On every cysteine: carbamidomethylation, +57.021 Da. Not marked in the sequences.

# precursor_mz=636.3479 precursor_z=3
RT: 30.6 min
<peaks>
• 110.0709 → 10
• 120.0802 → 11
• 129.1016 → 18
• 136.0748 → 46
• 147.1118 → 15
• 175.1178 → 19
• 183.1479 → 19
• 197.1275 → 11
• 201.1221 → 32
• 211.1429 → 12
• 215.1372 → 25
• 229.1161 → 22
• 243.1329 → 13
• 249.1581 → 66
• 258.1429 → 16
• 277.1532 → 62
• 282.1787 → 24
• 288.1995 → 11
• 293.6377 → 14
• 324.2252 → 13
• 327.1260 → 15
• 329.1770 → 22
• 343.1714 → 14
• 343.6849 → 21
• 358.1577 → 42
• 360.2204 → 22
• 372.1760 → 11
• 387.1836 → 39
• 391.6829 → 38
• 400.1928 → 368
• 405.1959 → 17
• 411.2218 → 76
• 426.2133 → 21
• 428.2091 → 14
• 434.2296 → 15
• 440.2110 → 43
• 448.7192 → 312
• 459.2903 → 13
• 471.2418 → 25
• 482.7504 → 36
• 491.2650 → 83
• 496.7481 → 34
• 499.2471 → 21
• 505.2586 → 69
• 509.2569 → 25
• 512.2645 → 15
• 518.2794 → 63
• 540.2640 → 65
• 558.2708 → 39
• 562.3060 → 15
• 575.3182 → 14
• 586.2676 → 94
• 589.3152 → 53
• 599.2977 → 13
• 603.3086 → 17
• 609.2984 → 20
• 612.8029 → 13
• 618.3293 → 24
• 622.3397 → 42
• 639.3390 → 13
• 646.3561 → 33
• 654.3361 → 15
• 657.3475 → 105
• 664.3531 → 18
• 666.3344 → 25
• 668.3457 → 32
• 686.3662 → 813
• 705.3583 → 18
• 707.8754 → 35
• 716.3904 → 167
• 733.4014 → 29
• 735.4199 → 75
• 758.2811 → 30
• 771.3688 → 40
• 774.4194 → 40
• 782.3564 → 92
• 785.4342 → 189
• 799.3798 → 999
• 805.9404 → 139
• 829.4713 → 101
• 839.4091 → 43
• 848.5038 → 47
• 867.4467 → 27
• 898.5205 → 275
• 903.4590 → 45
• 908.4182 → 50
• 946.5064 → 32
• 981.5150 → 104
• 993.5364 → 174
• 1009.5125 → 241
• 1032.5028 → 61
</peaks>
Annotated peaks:
147.1118 y1 +K
405.1959 y3 +EE
518.2794 y4 +L
589.3152 y5 +A
686.3662 y6 +P
343.6849 y6++
785.4342 y7 +V
898.5205 y8 +I
229.1161 b3++ +HRY
586.2676 b4 +E
293.6377 b4++
343.1714 b5++ +V
799.3798 b6 +N
400.1928 b6++
448.7192 b7++ +P
1009.5125 b8 +L
505.2586 b8++
129.1016 y1-H2O
258.1429 y2-H2O
387.1836 y3-H2O
782.3564 b6-NH3
391.6829 b6-NH3++
496.7481 b8-NH3++
558.2708 a4
981.5150 a8
183.1479 PL-CO internal
197.1275 VP internal
211.1429 PL internal
215.1372 LE-CO internal
243.1329 LE internal
282.1787 PAL internal
324.2252 PLI internal
372.1760 LEE internal
411.2218 PALE internal
440.2110 EVNP internal
540.2640 PALEE internal
110.0709 imm. H
136.0748 imm. Y
Assignment: HRYEVNPLIVPALEEK
Chance of being right: 0.99
Elemental formula: C87H139N23O25
Explained intensity: 67%
Residues the ladder does not order: H1-Y3

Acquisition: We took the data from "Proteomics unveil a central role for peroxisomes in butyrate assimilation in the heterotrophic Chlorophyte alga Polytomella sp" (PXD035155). Taxonomy: Polytomella sp. SAG 198.80. Recorded for this sample: strain: SAG 198.80; material: cells; medium: HAP medium with acetate (1 gC/L); time: exponential growth phase. The peptides come from proteins digested with trypsin. The mass spectrometer was Q Exactive HF.